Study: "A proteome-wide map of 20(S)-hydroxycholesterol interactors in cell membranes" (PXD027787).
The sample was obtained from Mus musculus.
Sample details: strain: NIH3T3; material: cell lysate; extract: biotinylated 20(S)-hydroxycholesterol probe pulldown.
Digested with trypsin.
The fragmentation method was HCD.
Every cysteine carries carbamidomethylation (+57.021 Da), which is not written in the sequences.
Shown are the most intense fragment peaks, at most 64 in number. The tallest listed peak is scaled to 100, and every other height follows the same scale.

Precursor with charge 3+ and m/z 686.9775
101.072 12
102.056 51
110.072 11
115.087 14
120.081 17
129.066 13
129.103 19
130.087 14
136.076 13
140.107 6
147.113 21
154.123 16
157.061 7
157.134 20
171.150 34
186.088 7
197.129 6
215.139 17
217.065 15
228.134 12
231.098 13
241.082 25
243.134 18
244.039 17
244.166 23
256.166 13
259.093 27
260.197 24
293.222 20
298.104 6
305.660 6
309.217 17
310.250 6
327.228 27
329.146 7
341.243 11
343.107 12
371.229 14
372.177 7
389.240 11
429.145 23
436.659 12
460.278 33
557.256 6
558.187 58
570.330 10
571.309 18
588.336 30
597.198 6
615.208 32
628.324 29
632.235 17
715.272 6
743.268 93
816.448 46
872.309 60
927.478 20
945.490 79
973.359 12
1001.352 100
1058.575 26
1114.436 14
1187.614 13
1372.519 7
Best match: M(+15.99)S(-18.01)PDEGQEELEEVQAELK (65%) / M(+15.99)SPD(-18.01)EGQEELEEVQAELK (20%) / M(+15.99)SPDE(-18.01)GQEELEEVQAELK (5%)
The doubt is over which residue is modified.
Source protein: Putative divalent cation/proton antiporter TMEM165 (Tmem165, P52875)
Position in protein: 181-198
Organism: Mus musculus
Precursor neutral mass: 2057.911 Da
Matched peaks, taking the likeliest candidate:
101.072 12 immonium Q
102.056 51 immonium E
110.072 11 ?
115.087 14 ?
120.081 17 ?
129.066 13 ?
129.103 19 y1-H2O
130.087 14 y1-NH3
136.076 13 ?
140.107 6 ?
147.113 21 y1
154.123 16 ?
157.061 7 ?
157.134 20 ?
171.150 34 ?
186.088 7 int GQ
197.129 6 ?
215.139 17 int EL-CO
217.065 15 b2
228.134 12 int VQ
231.098 13 int EE-CO
241.082 25 int EE-H2O
243.134 18 int EL
244.039 17 ?
244.166 23 ?
256.166 13 ?
259.093 27 int EE
260.197 24 y2
293.222 20 ?
298.104 6 ?
305.660 6 ?
309.217 17 ?
310.250 6 ?
327.228 27 ?
329.146 7 int QAE
341.243 11 ?
343.107 12 ?
371.229 14 y3-H2O
372.177 7 int EEL
389.240 11 y3
429.145 23 b4
436.659 12 ?
460.278 33 y4
557.256 6 ?
558.187 58 b5
570.330 10 y5-H2O
571.309 18 y5-NH3
588.336 30 y5
597.198 6 b6-H2O
615.208 32 b6
628.324 29 ?
632.235 17 ?
715.272 6 a7
743.268 93 b7
816.448 46 y7
872.309 60 b8
927.478 20 y8-H2O
945.490 79 y8
973.359 12 a9
1001.352 100 b9
1058.575 26 y9
1114.436 14 b10
1187.614 13 y10
1372.519 7 b12